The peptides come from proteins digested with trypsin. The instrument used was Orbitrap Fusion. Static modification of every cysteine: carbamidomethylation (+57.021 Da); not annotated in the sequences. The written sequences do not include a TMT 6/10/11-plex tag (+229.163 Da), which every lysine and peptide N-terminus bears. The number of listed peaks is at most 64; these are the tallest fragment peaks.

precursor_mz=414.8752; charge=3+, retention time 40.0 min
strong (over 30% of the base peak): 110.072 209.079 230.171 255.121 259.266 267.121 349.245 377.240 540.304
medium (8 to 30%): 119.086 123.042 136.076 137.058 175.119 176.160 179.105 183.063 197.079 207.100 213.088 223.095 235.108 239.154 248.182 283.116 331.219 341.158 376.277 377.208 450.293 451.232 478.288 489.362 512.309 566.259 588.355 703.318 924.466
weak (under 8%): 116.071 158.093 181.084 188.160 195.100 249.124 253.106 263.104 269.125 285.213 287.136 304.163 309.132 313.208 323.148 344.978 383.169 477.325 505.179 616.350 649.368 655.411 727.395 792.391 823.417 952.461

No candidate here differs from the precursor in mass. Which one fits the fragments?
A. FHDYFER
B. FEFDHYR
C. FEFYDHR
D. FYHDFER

Choose D, FYHDFER. Per candidate, the matched b and y ions number 5 for A, 2 for B, 2 for C and 8 for D.

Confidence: 0.99
Identified fragments:
immonium H 110.072
b1 377.240
intact tag 230.171
b2 540.304
a1 349.245
y3 451.232
y4 566.259
immonium Y 136.076
y1 175.119
a2 512.309
y5 703.318
a3 649.368
b4 792.391
y2 304.163
y2-NH3 287.136
y1-NH3 158.093